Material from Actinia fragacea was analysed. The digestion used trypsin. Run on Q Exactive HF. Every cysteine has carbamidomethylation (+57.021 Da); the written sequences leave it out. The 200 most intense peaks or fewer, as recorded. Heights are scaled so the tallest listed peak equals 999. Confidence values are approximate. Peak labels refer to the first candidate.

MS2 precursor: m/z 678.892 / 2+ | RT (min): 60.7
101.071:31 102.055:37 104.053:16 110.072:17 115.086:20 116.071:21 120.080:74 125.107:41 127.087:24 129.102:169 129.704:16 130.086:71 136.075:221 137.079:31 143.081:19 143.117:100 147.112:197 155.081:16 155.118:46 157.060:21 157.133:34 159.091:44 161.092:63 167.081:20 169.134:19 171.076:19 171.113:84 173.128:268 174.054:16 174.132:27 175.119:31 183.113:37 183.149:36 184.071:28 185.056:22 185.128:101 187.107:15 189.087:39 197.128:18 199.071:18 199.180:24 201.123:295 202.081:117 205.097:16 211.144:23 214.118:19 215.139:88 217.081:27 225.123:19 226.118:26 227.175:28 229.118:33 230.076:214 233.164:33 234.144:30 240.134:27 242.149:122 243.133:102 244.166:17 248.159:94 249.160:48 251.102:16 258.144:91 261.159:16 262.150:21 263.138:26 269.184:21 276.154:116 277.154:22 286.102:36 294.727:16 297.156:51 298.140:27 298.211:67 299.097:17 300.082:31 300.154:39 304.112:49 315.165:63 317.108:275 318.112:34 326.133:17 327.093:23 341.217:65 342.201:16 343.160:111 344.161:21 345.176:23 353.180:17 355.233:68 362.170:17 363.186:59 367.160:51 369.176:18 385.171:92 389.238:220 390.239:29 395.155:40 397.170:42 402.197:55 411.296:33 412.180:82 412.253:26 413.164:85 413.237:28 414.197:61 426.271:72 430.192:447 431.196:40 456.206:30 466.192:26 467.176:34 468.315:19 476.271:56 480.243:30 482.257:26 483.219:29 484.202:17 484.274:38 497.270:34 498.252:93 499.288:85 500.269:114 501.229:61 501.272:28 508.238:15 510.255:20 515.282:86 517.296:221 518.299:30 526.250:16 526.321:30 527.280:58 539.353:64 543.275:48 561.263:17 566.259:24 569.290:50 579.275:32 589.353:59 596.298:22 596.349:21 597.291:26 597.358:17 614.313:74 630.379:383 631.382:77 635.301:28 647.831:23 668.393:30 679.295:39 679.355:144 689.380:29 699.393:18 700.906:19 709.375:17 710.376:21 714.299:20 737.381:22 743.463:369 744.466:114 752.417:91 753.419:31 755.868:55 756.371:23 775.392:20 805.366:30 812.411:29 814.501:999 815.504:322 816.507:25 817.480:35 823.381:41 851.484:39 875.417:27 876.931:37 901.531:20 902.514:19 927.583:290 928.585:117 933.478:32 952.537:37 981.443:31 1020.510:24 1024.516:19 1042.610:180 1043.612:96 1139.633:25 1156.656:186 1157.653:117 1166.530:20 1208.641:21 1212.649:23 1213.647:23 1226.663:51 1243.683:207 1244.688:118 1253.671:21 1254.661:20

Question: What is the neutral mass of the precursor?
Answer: 1355.769 Da, obtained as 2 × (m/z − 1.00728).

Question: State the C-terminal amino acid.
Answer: It is lysine (K).

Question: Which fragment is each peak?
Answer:
147.112 y1 +K
276.154 y2 +E
389.238 y3 +L
517.296 y4 +Q
630.379 y5 +L
743.463 y6 +L
814.501 y7 +A
927.583 y8 +I
1042.610 y9 +D
1156.656 y10 +N
1243.683 y11 +S
201.123 b2 +LS
315.165 b3 +N
430.192 b4 +D
543.275 b5 +I
614.313 b6 +A
129.102 y1-H2O
130.086 y1-NH3
258.144 y2-H2O
499.288 y4-H2O
500.269 y4-NH3
1139.633 y10-NH3
1226.663 y11-NH3
183.113 b2-H2O
297.156 b3-H2O
298.140 b3-NH3
412.180 b4-H2O
413.164 b4-NH3
526.250 b5-NH3
596.298 b6-H2O
597.291 b6-NH3
710.376 b7-NH3
173.128 a2
402.197 a4
515.282 a5
157.133 int IA-CO
184.071 int SN-H2O
185.128 int IA
199.180 int LL-CO
202.081 int SN
215.139 int LE-CO
225.123 int LE-H2O
227.175 int LL
229.118 int DI
230.076 int ND
242.149 int LQ
243.133 int LE
298.211 int IAL
299.097 int SND-H2O
300.154 int DIA
317.108 int SND
343.160 int NDI
355.233 int LLQ
411.296 int IALL
414.197 int NDIA
426.271 int ALLQ
468.315 int LLQL
484.274 int LQLE
101.071 imm Q
102.055 imm E
174.132 a2+i
318.112 int SND+i
344.161 int NDI+i
390.239 y3+i
431.196 b4+i
501.272 y4-NH3+i
518.299 y4+i
631.382 y5+i
744.466 y6+i
815.504 y7+i
816.507 y7+2i
928.585 y8+i
1043.612 y9+i
1157.653 y10+i
1244.688 y11+i

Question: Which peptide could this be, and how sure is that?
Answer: LSNDIALLQLEK - 99%
Probable second peptide in the scan: AVIELTDSNFEKEVLNSK (3+), giving b2 171.113, y2 234.144, b4 413.237, b5 526.321, y6 689.380, y7 817.480